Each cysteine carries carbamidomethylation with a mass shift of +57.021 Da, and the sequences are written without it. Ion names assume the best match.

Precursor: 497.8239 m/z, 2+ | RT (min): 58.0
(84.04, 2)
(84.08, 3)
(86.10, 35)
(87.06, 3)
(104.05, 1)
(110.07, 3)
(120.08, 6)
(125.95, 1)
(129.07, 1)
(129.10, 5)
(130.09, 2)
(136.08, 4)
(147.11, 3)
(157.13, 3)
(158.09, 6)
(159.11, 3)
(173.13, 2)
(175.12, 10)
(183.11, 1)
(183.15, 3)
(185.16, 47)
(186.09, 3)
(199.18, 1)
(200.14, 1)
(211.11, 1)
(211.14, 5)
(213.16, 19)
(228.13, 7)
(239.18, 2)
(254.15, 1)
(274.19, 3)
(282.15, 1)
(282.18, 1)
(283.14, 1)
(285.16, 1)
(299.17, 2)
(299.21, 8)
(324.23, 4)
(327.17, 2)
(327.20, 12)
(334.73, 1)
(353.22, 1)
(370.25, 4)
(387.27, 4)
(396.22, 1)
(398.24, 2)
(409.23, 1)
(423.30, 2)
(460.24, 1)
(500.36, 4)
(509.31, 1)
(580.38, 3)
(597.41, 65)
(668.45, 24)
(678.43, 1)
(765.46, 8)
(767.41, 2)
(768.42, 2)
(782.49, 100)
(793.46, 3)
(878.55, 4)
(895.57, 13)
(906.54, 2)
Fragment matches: 175.12 = y(1); 274.19 = y(2); 387.27 = y(3); 500.36 = y(4); 597.41 = y(5); 299.21 = y(5)++; 668.45 = y(6); 334.73 = y(6)++; 782.49 = y(7); 895.57 = y(8); 213.16 = b(2); 327.20 = b(3); 398.24 = b(4); 158.09 = y(1)-NH3; 370.25 = y(3)-NH3; 580.38 = y(5)-NH3; 765.46 = y(7)-NH3; 878.55 = y(8)-NH3; 185.16 = a(2); 183.15 = int(PI-CO); 186.09 = int(NA); 200.14 = int(LN-CO); 211.14 = int(PI); 228.13 = int(LN); 282.18 = int(API); 283.14 = int(NAP); 299.17 = int(LNA); 324.23 = int(PII); 396.22 = int(LNAP); 423.30 = int(PIIV); 86.10 = imm(L/I); 87.06 = imm(N)
Leading candidate: VLNAPIIVR
Confidence: almost certain
PTMs: none
Precursor error: -0.3 ppm
Share of listed intensity explained: 87%
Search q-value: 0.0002
From protein: DnaJ family Sec63 protein (TGME49_260630, S8F1F1)
Organism: Toxoplasma gondii
Neutral mass: 993.633 Da

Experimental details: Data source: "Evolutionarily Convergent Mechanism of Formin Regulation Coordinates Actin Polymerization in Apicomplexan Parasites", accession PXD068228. The sample analysed here came from Toxoplasma gondii ME49. Experimental condition: strain: ME49; extract: in-gel tryptic digest. The enzyme used for digestion was trypsin. The instrument was Orbitrap Eclipse.